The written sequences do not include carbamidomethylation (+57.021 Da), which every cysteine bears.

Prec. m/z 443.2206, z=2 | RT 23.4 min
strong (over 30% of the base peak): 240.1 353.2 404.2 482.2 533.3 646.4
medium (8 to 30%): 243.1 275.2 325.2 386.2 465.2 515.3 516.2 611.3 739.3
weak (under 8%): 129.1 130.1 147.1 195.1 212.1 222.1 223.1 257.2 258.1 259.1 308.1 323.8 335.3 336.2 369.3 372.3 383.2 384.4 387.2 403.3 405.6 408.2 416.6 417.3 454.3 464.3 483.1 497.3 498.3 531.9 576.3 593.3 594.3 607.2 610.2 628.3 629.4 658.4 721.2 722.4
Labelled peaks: 147.1 [y1+], 212.1 [a2+], 223.1 [b2-NH3+], 240.1 [b2+], 257.2 [y2-H2O+], 275.2 [y2+], 323.8 [y5++], 325.2 [a3+], 336.2 [b3-NH3+], 353.2 [b3+], 386.2 [y3-H2O+], 404.2 [y3+], 454.3 [a4+], 465.2 [b4-NH3+], 482.2 [b4+], 483.1 [b4+ isotope], 515.3 [y4-H2O+], 533.3 [y4+], 593.3 [b5-H2O+], 611.3 [b5+], 628.3 [y5-H2O+], 646.4 [y5+], 739.3 [b6+]
ID: (-17.03)-QQLEEQK
How sure: confident
Modifications: cyclisation to pyroglutamate on the N-terminus
Elemental formula: C37H60N10O15
Monoisotopic mass: 884.4240 Da
Explained intensity: 84%
Precursor neutral mass: 884.427 Da

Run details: The study's record names Mus musculus and Rattus norvegicus. Experimental condition: material: brain membrane fraction; treatment: affinity purification with anti-CAC1E; method: Orbitrap Elite, CID top10. Peptides were generated by digestion with trypsin. The experiment used CID for fragmentation. MS2 resolution: low (0.5 m/z tolerance).